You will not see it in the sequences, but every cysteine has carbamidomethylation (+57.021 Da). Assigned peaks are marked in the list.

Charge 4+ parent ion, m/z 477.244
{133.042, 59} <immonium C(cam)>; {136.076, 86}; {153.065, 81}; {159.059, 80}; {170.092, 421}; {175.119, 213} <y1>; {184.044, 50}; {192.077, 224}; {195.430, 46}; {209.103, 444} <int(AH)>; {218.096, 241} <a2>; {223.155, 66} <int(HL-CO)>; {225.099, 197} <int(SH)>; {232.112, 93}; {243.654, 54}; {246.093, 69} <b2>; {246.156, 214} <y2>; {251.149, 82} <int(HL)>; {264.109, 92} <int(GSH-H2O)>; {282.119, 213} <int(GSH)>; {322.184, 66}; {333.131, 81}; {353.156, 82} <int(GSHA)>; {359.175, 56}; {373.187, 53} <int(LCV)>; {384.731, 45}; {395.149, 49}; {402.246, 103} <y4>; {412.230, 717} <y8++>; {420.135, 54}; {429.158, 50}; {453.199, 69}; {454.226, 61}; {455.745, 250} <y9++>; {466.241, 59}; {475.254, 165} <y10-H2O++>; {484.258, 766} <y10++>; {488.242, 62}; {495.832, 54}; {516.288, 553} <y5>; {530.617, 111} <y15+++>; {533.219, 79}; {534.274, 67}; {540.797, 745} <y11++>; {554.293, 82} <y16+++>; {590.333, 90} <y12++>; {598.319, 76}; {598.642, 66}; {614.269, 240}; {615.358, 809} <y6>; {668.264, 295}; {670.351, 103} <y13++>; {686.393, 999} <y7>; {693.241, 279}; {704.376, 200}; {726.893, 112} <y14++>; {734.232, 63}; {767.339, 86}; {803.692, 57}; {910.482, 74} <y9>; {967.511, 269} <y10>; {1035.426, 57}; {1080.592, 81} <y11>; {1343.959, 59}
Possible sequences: {"NMAHLCVIGSHAVNGVAR": "99%"}
Modified residues: only the fixed ones | Share of listed intensity explained: 70% | From protein: Glycogen phosphorylase, brain form (PYGB, P11216) | Order taken from the database: N1-M2, G15-V16

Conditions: Species of origin: Homo sapiens. Experimental condition: strain: HCA2-hTert; material: primary fibroblasts; genotype: wild type; treatment: heavy SILAC labeling (13C6 Arg, 13C6 Lys); time: 4 days of labeling; medium: SILAC MEM with 15% dialyzed FBS; setting: confluent quiescent culture; fraction: 7. The data were collected using HCD fragmentation.